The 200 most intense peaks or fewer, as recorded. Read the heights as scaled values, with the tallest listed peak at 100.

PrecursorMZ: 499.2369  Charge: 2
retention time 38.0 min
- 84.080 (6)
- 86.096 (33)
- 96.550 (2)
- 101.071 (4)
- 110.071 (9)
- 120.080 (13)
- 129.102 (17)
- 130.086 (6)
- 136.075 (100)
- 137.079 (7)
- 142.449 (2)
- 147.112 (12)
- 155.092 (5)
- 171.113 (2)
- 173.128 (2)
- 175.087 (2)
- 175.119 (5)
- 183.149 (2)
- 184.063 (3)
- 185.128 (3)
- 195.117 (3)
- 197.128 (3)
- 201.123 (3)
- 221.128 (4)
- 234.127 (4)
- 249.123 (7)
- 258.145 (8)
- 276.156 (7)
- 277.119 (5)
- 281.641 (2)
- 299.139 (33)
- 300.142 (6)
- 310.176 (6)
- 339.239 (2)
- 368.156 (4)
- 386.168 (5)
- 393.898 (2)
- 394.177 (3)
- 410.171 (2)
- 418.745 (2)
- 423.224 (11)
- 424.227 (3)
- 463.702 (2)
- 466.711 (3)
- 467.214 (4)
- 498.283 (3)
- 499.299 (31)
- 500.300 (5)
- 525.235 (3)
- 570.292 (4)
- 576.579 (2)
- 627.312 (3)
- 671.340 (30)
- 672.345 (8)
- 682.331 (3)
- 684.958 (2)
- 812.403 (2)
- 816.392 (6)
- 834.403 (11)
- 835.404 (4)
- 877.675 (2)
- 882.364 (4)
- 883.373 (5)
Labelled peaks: 147.112 (y1) | 276.156 (y2) | 423.224 (y3) | 570.292 (y4) | 671.340 (y5) | 834.403 (y6) | 129.102 (y1-H2O) | 130.086 (y1-NH3) | 258.145 (y2-H2O) | 816.392 (y6-H2O) | 410.171 (b3-H2O) | 299.139 (a2) | 221.128 (internal TF-CO) | 249.123 (internal TF) | 277.119 (internal FE) | 525.235 (internal TFFE) | 84.080 (immonium K-NH3) | 120.080 (immonium F) | 136.075 (immonium Y) | 137.079 (immonium Y 13C) | 300.142 (a2 13C) | 424.227 (y3 13C) | 672.345 (y5 13C) | 835.404 (y6 13C)
First choice: YYTFFEK
Certainty: firm, 99%
Monoisotopic mass: 996.4593 Da | Matched intensity: 63% | Bonds covered: 6 of 6 | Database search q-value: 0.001

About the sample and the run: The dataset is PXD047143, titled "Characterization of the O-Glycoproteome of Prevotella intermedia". The sample was sourced from Prevotella intermedia ATCC 25611 = DSM 20706. Conditions of this sample: strain: ATCC 25611. The enzyme used for digestion was trypsin. The instrument used was Orbitrap Fusion Lumos.